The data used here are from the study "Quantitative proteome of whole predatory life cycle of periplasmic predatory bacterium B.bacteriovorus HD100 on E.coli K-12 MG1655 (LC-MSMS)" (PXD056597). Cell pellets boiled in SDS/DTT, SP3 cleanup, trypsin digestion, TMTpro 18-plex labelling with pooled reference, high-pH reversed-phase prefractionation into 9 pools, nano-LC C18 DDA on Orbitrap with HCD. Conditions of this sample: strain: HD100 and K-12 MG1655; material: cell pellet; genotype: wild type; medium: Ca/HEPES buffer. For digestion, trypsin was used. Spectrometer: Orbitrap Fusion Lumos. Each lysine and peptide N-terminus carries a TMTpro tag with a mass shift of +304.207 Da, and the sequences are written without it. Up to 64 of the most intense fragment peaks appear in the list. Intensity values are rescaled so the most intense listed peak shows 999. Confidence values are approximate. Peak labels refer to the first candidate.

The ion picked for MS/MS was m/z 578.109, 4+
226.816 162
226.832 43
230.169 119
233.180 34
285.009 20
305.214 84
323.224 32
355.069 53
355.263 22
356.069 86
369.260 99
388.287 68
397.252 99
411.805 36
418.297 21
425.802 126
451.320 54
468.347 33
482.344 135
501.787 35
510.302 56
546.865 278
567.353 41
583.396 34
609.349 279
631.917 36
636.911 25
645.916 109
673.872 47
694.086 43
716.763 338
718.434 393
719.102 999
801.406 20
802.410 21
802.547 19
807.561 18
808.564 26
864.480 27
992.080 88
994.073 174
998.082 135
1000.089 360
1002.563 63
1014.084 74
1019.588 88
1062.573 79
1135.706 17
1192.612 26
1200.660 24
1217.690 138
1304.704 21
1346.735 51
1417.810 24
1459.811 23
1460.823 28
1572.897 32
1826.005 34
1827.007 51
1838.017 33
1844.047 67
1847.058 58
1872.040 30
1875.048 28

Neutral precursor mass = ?
Mass (neutral) 2308.407 Da, computed as (m/z − 1.00728) × 4.

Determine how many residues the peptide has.
11 amino acid residues.

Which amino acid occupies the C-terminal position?
Arginine (R)

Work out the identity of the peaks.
{"tag ion": 305.21, "b1^2": 369.26, "y3^2": 397.25, "b2^2": 425.80, "b3^2": 482.34, "y5-NH3^2": 501.79, "y5^2": 510.30, "b4^2": 546.87, "y7^2": 609.35, "b6-H2O^2": 636.91, "b6^2": 645.92, "y8^2": 673.87, "y5-NH3": 1002.56, "y5": 1019.59, "y7-NH3": 1200.66, "y7": 1217.69, "y8": 1346.74, "y9": 1459.81, "y9 13C": 1460.82, "y10": 1572.90}

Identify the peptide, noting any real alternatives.
KLIEPTPEWKR - almost certain

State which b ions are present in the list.
b1, b2, b3, b4 and b6.

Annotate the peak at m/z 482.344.
At m/z 482.344: b3^2, corresponding to the first 3 residues (KLI), charge 2+.